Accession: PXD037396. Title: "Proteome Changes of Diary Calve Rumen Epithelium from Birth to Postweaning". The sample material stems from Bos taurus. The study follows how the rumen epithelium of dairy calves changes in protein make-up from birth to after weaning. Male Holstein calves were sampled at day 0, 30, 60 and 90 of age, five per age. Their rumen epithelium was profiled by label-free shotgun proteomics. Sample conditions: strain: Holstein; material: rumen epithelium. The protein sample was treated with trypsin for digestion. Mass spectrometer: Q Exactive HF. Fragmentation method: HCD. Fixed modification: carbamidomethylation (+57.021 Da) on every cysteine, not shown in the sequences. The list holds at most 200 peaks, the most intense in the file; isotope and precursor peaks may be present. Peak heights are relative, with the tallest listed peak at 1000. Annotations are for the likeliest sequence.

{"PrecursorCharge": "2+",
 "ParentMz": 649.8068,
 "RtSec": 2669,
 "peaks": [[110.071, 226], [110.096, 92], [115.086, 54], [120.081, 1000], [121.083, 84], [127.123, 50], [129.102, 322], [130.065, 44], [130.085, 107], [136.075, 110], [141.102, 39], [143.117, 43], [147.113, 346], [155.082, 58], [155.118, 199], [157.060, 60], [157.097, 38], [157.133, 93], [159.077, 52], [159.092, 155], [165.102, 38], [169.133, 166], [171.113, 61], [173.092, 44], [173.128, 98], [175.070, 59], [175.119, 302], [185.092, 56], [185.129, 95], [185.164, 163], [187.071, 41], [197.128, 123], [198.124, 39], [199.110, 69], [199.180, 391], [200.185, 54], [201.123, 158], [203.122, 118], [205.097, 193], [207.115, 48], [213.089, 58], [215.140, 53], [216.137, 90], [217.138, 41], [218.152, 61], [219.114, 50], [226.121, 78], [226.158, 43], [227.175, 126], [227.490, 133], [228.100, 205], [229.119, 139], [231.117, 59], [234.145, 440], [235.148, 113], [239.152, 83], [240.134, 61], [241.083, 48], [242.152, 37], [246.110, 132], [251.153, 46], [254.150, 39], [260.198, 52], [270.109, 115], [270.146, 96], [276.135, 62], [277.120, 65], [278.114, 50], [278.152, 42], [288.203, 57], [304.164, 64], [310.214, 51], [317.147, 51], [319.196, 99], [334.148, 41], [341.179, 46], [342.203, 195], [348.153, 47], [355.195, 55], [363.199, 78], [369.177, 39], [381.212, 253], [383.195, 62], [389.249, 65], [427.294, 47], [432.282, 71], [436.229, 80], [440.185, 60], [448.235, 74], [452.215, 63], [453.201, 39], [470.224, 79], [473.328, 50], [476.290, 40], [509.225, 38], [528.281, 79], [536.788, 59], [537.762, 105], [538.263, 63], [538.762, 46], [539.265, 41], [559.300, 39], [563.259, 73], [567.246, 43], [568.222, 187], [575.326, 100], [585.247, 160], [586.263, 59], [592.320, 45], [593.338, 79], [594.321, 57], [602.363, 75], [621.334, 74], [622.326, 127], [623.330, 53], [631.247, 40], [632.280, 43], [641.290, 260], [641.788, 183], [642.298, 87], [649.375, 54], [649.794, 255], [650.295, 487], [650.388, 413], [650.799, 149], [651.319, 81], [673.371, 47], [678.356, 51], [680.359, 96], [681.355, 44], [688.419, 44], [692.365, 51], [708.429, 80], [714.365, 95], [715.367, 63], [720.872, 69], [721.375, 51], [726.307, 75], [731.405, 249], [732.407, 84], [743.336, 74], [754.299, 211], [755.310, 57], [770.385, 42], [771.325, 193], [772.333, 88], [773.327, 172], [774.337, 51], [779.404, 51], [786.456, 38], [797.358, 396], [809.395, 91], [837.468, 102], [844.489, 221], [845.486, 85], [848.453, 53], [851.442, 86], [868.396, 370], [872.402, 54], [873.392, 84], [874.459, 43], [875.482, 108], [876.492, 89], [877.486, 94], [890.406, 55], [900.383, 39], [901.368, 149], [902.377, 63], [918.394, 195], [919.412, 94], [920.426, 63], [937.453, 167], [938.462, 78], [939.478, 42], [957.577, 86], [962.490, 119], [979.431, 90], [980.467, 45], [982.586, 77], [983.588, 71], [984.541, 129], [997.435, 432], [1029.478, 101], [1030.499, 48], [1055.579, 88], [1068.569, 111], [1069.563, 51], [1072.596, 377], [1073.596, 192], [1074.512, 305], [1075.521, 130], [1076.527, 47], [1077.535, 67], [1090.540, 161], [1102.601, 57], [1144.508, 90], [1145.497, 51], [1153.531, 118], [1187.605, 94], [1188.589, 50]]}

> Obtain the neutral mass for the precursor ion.
Neutral mass: 1297.599 Da; formula: (m/z − 1.00728) × 2.

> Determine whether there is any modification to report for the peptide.
Yes, it bears an acetaldehyde adduct on the N-terminus.

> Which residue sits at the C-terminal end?
K (lysine).

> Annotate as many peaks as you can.
120.081 -> imm. F, 121.083 -> imm. F+i, 127.123 -> a1, 129.102 -> y1-H2O, 130.085 -> y1-NH3, 147.113 -> y1, 155.118 -> b1, 159.092 -> imm. W, 216.137 -> y2-H2O, 234.145 -> y2, 235.148 -> y2+i, 242.152 -> a2, 270.146 -> b2, 341.179 -> b3, 363.199 -> y3-H2O, 381.212 -> y3, 452.215 -> b4-H2O, 453.201 -> b4-NH3, 470.224 -> b4, 528.281 -> y4, 567.246 -> b5-H2O, 568.222 -> b5-NH3, 585.247 -> b5, 641.290 -> p-NH3^2, 641.788 -> p-NH3^2+i, 714.365 -> y5, 715.367 -> y5+i, 743.336 -> a6, 754.299 -> b6-NH3, 771.325 -> b6, 772.333 -> b6+i, 890.406 -> a7, 900.383 -> b7-H2O, 901.368 -> b7-NH3, 902.377 -> b7-NH3+i, 918.394 -> b7, 1029.478 -> y8, 1144.508 -> y9

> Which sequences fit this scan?
[Delta:H(2)C(2)]-KDAEDWFFSK [0.90]